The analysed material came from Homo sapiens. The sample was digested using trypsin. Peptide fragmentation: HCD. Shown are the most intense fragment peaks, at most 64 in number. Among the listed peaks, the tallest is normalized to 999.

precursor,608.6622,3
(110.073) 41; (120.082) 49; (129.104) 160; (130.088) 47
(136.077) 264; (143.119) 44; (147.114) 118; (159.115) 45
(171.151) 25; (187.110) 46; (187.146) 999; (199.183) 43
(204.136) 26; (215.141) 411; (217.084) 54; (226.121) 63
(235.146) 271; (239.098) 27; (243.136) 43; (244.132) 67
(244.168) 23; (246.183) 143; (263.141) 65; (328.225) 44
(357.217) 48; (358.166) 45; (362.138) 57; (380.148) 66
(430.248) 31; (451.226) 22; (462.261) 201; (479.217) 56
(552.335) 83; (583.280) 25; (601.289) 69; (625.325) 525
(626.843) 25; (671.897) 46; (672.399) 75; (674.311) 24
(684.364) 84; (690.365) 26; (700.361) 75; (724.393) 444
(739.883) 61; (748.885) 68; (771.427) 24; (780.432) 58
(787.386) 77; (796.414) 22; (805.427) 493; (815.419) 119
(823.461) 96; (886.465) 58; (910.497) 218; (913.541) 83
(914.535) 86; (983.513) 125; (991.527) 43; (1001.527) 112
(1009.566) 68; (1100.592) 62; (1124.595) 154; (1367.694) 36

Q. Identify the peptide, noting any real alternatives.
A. TLLEDKDVSVVYSEVK, probability 99%

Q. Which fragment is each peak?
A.
y1-H2O 129.104
y1-NH3 130.088
Y immonium 136.077
y1 147.114
int(VS-CO) 159.115
int(VS) 187.110
a2 187.146
b2 215.141
int(SE) 217.084
int(VY-CO) 235.146
int(LE) 243.136
int(DK) 244.132
y2 246.183
int(VY) 263.141
b3 328.225
y3-H2O 357.217
int(LED) 358.166
int(YSE-H2O) 362.138
int(YSE) 380.148
y4 462.261
int(VYSE) 479.217
y5 625.325
y11++ 626.843
y12++ 684.364
y6 724.393
y13-H2O++ 739.883
y13++ 748.885
y14-H2O++ 796.414
y14++ 805.427
b7 815.419
y7 823.461
y8 910.497
b9-H2O 983.513
b9 1001.527
y9 1009.566
b10 1100.592
y10 1124.595

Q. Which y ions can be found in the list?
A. y1, y2, y4, y5, y6, y7, y8, y9, y10, y11, y12, y13 and y14.

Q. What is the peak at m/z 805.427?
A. The ion at m/z 805.427 is y14++, corresponding to the last 14 residues (LEDKDVSVVYSEVK), charge 2+.

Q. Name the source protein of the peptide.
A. Fc receptor-like protein 4 (FCRL4, Q96PJ5), residues 482 to 497.